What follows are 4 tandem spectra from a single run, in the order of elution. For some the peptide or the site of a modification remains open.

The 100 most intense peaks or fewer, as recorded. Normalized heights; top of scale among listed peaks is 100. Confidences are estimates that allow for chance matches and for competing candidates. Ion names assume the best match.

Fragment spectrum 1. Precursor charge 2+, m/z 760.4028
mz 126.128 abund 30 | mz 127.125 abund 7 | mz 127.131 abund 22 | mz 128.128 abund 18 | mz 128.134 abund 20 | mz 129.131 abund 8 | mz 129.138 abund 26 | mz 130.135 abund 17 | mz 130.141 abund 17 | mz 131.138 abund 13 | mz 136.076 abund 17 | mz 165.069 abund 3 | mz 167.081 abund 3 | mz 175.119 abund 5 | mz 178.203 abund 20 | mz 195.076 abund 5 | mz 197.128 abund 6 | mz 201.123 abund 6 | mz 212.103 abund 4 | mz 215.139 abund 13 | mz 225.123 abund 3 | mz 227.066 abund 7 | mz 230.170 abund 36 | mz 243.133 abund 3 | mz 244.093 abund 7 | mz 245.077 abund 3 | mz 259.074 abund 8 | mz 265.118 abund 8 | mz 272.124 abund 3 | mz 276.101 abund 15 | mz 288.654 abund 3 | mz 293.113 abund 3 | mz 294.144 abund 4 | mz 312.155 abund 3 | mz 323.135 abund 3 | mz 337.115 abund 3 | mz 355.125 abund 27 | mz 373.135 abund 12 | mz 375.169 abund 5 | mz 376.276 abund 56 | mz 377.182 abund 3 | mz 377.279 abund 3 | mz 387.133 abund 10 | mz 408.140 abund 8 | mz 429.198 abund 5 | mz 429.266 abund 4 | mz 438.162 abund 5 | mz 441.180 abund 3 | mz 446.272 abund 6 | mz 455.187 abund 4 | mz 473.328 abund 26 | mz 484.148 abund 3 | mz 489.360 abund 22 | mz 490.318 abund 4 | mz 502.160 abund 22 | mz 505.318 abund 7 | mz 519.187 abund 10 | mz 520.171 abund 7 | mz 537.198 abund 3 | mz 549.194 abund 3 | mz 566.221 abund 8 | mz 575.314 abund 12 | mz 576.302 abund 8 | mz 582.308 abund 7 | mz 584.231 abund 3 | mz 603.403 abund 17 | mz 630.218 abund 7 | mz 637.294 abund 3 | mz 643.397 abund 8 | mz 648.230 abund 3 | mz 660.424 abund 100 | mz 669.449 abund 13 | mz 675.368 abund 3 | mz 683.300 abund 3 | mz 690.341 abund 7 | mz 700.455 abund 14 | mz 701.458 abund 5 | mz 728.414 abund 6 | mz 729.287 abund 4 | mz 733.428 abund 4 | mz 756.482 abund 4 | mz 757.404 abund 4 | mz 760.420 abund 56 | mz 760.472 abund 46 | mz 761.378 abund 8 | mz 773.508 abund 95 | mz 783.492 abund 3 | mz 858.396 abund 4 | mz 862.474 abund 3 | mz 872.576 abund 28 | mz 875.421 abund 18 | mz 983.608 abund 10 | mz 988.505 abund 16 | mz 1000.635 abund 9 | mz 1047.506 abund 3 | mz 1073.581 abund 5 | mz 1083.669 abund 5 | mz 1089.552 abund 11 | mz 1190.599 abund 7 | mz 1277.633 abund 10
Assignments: reporter = 126.128, reporter = 127.125, reporter = 127.131, reporter = 128.128, reporter = 128.134, reporter = 129.131, reporter = 129.138, reporter = 130.135, reporter = 130.141, reporter = 131.138, b2-H2O = 227.066, cleaved tag = 230.170, int. DQ = 244.093, b2 = 245.077, int. QM[+15.9949] = 276.101, b3-H2O = 355.125, b3 = 373.135, int. M[+15.9949]QV = 375.169, y1 = 376.276, y1 isotope = 377.279, y2 = 489.360, b4-H2O = 502.160, int. DQM[+15.9949]Q = 519.187, b4 = 520.171, b5-CH4SO = 584.231, y3 = 603.403, b5-H2O = 630.218, y4-NH3 = 643.397, b5 = 648.230, y4 = 660.424, b6-CH4SO = 683.300, b6-H2O = 729.287, y5-NH3 = 756.482, y5 = 773.508, y6 = 872.576, y7-NH3 = 983.608, y7 = 1000.635, y8-CH4SO = 1083.669
Leading candidate: EDQM[+15.9949]QVIGNLK[+229.1629]
Estimated confidence: secure
Alternatives: none in contention
Modifications: oxidation on M4 and a TMT 6/10/11-plex tag on K11; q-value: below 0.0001; From protein: Talin-2 (Tln2, Q71LX4); Measured neutral mass: 1518.791 Da

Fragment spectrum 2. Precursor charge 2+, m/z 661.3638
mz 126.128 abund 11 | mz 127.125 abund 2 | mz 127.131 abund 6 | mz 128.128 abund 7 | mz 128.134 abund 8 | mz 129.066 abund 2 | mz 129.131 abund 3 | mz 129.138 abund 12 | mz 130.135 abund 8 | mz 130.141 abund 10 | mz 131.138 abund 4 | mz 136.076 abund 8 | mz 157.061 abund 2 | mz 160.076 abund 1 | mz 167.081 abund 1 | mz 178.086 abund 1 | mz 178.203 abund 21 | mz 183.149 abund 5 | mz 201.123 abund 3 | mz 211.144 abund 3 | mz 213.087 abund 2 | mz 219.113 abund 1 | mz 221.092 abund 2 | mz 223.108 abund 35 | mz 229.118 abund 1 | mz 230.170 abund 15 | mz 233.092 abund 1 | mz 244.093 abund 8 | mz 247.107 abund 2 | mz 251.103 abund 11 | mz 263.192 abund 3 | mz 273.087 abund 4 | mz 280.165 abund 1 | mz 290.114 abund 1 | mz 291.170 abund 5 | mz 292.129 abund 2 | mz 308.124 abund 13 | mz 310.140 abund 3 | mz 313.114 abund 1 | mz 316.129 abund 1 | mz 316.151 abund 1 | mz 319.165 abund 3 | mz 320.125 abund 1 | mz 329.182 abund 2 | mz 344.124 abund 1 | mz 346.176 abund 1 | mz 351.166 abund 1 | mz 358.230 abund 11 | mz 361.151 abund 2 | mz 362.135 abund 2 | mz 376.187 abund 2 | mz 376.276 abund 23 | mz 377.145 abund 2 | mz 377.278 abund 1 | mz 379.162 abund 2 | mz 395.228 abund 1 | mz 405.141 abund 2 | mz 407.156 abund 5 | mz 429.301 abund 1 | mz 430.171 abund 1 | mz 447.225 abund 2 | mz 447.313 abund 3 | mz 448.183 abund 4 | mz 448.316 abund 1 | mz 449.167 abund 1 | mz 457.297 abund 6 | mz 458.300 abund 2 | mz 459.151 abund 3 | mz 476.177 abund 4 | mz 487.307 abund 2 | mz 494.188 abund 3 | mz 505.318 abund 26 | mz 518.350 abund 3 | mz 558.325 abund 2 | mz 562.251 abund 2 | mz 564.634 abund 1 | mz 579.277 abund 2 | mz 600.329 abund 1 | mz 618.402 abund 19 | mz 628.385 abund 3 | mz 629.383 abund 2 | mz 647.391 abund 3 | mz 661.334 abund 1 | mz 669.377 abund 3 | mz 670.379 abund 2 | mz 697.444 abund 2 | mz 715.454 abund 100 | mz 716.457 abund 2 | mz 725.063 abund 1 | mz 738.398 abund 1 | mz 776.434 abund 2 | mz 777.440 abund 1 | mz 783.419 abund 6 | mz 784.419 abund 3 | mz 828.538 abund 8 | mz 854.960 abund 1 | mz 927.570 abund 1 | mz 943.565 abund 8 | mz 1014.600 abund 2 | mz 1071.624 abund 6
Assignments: reporter = 126.128, reporter = 127.125, reporter = 127.131, reporter = 128.128, reporter = 128.134, int. GA = 129.066, reporter = 129.131, reporter = 129.138, reporter = 130.135, reporter = 130.141, reporter = 131.138, immonium Y = 136.076, int. LP-CO = 183.149, int. DL-CO = 201.123, int. LP = 211.144, int. YG = 221.092, a2 = 223.108, int. DL = 229.118, cleaved tag = 230.170, b2-H2O = 233.092, int. GAD = 244.093, b2 = 251.103, b3-H2O = 290.114, int. YGA = 292.129, b3 = 308.124, a4 = 351.166, b4-H2O = 361.151, y1 = 376.276, y1 isotope = 377.278, b4 = 379.162, int. YGAD = 407.156, b5-H2O = 476.177, y2-H2O = 487.307, b5 = 494.188, y2 = 505.318, y3 = 618.402, y4-H2O = 697.444, y4 = 715.454, y4 isotope = 716.457, y5 = 828.538, y6 = 943.565, y7 = 1014.600, y8 = 1071.624
Leading candidate: SYGADLPLEK[+229.1629]
Estimated confidence: secure
Alternatives: none in contention
Modifications: a TMT 6/10/11-plex tag on K10; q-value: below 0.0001; From protein: Peroxisomal acyl-coenzyme A oxidase 3 (Acox3, Q9EPL9); Measured neutral mass: 1320.713 Da

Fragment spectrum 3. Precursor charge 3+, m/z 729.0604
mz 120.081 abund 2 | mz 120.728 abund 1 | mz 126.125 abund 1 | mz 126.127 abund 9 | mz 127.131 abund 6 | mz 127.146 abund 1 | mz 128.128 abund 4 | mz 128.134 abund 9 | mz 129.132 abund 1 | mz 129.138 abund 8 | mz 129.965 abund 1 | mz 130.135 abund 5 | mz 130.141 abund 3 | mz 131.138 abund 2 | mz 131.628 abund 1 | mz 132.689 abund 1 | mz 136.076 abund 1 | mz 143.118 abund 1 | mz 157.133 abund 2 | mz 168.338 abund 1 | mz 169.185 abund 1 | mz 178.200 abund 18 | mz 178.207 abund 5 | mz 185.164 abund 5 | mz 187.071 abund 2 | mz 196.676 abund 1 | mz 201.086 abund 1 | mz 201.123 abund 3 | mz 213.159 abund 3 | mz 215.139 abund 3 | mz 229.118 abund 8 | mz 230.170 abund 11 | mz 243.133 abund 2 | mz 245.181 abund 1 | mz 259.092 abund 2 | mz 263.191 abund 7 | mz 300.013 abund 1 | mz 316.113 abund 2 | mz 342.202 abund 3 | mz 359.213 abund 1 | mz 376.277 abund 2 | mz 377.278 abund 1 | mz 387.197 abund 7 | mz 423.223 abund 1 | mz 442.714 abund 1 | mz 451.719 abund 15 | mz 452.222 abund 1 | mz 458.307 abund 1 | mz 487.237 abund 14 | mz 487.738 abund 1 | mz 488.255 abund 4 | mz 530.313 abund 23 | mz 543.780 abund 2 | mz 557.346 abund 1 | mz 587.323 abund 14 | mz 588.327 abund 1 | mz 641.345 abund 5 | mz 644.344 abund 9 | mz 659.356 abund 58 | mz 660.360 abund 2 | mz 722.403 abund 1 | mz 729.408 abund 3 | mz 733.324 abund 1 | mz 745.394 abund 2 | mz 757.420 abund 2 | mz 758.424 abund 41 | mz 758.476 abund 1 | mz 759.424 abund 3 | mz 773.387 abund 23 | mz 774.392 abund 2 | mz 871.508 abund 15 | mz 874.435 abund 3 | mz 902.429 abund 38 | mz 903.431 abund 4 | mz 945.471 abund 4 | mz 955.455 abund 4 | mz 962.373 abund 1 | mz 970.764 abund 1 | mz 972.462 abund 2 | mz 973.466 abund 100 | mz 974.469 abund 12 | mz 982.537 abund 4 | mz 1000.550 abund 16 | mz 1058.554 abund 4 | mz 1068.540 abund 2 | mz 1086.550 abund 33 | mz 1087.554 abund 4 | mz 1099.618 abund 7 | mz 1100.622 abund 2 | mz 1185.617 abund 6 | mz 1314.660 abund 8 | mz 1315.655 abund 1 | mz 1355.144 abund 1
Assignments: reporter = 126.125, reporter = 126.127, reporter = 127.131, reporter = 128.128, reporter = 128.134, reporter = 129.132, reporter = 129.138, reporter = 130.135, reporter = 130.141, reporter = 131.138, int. IV-CO = 185.164, int. GE = 187.071, int. EA = 201.086, int. EV-CO = 201.123, int. IV = 213.159, int. EL-CO = 215.139, int. EV = 229.118, cleaved tag = 230.170, int. EL = 243.133, int. EE = 259.092, int. GEE = 316.113, int. IVE = 342.202, b1 = 359.213, y1 = 376.277, b2 = 488.255, y3 = 530.313, b3 = 587.323, b3 isotope = 588.327, y4-H2O = 641.345, b4 = 644.344, y4 = 659.356, y4 isotope = 660.360, a5 = 745.394, y5 = 758.424, y5 isotope = 759.424, b5 = 773.387, b5 isotope = 774.392, y6 = 871.508, a6 = 874.435, b6 = 902.429, b6 isotope = 903.431, a7 = 945.471, b7-H2O = 955.455, b7 = 973.466, b7 isotope = 974.469, y7-H2O = 982.537, y7 = 1000.550, a8 = 1058.554, b8-H2O = 1068.540, b8 = 1086.550, b8 isotope = 1087.554, y8 = 1099.618, y8 isotope = 1100.622, b9 = 1185.617, b10 = 1314.660, b10 isotope = 1315.655
Leading candidate: [+229.1629]-EEVGEEAIVELVEN[-17.0265]GK[+229.1629]
Estimated confidence: favoured
Alternatives: none in contention
Measured neutral mass: 2184.159 Da

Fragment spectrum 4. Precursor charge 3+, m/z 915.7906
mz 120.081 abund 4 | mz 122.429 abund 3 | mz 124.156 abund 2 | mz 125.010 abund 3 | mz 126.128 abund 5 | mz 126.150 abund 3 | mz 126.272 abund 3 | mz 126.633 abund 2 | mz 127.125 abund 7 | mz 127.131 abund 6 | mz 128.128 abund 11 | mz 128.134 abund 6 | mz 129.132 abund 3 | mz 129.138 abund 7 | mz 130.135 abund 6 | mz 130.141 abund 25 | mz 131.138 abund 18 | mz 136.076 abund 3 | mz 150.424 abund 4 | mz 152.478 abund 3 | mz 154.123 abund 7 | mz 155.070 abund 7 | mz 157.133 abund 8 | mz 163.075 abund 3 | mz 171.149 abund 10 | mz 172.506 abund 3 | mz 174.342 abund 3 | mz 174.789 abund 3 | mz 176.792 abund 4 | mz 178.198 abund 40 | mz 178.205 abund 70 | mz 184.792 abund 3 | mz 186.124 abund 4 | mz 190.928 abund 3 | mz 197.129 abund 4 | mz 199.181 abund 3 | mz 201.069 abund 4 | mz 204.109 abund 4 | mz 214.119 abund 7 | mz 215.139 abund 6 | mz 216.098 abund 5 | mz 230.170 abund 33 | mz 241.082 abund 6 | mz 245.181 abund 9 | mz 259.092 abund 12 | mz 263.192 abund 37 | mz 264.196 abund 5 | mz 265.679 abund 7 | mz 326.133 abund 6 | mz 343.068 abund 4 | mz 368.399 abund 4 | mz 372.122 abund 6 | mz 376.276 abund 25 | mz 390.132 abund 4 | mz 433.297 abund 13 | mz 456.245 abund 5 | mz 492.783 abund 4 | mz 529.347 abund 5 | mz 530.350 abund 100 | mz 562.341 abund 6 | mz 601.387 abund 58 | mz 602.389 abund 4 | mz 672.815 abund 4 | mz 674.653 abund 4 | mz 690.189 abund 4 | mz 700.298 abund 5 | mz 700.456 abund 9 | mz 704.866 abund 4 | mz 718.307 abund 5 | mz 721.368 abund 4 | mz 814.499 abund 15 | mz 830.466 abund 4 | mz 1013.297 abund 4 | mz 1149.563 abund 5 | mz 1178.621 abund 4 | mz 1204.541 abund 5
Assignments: reporter = 126.128, reporter = 127.125, reporter = 127.131, reporter = 128.128, reporter = 128.134, reporter = 129.132, reporter = 129.138, reporter = 130.135, reporter = 130.141, reporter = 131.138, int. VN-CO = 186.124, int. LT-H2O = 197.129, int. VN = 214.119, int. LT = 215.139, int. SQ = 216.098, cleaved tag = 230.170, b2-H2O = 241.082, b2 = 259.092, y3++ = 265.679, b3-H2O = 372.122, y1 = 376.276, b3 = 390.132, y2 = 433.297, int. NVEI = 456.245, y3 = 530.350, y4 = 601.387, y4 isotope = 602.389, b6-H2O = 700.298, y5 = 700.456, b6 = 718.307, y6 = 814.499, y21++ = 1178.621
Leading candidate: EEMSQLTGQNSGDVNVEINVAPGK[+229.1629]
Estimated confidence: probable
Alternatives: none in contention
Modifications: a TMT 6/10/11-plex tag on K24; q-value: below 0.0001; From protein: Keratin, type I cytoskeletal 9 (KRT9, P35527); Measured neutral mass: 2744.350 Da

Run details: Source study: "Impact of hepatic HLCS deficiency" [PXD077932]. This sample is of Mus musculus origin. The sample: run type: fraction series; material: liver; genotype: Hlcs floxed; time: 24 h fasted; tmt mix: eGFP-injected control and iCre-injected Hlcs liver knockout; fraction: 22. Cleavage enzyme: trypsin. The spectra come from Orbitrap Fusion Lumos, and fragmentation was by HCD.